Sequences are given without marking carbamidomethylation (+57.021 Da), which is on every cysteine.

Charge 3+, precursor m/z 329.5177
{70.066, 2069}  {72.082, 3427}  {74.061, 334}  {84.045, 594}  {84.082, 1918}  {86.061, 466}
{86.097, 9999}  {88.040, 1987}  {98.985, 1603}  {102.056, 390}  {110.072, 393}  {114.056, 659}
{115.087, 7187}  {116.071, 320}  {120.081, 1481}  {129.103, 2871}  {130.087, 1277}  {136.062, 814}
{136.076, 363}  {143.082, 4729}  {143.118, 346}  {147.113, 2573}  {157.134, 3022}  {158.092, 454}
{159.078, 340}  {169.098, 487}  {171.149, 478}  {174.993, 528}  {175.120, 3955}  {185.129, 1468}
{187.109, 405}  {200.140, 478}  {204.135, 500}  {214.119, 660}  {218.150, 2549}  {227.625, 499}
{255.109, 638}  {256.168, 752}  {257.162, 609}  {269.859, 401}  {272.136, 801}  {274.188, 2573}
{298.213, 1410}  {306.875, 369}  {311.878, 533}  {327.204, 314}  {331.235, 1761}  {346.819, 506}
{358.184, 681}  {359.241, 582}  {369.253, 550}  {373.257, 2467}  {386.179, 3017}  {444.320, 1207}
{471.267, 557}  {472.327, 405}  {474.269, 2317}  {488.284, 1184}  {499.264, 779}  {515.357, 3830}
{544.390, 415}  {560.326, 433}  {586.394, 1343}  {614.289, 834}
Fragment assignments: 175.12 -> y1+ +R | 274.19 -> y2+ +V | 373.26 -> y3+ +V | 488.28 -> y4+ +D | 272.14 -> b2+ +DR | 386.18 -> b3+ +N | 499.26 -> b4+ +L | 614.29 -> b5+ +D | 158.09 -> y1-NH3+ | 257.16 -> y2-NH3+ | 255.11 -> b2-NH3+ | 88.04 -> a1+ | 358.18 -> a3+ | 471.27 -> a4+ | 72.08 -> Imm-V | 86.10 -> Imm-L/I
Top candidate: DRNLDVVR
Probability: 0.99
Also possible: none
Molecular formula: C40H71N15O14
Calculated mass: 985.5305 Da
Backbone bonds with an ion: 6 of 7
Protein's organism: Homo sapiens
Neutral mass: 985.531 Da
Order not shown by the fragments: D1-R2
Probable second peptide in the scan: AAALLAK [z=2] - 143.08 -> b2+ | 147.11 -> y1+ | 214.12 -> b3+ | 218.15 -> y2+ | 327.20 -> b4+ | 331.24 -> y3+ | 444.32 -> y4+ | 515.36 -> y5+ | 586.39 -> y6+

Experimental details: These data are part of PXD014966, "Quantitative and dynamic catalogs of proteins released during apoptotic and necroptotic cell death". The analysed material came from Homo sapiens. The protein sample was treated with trypsin for digestion. Fragmentation was done with HCD.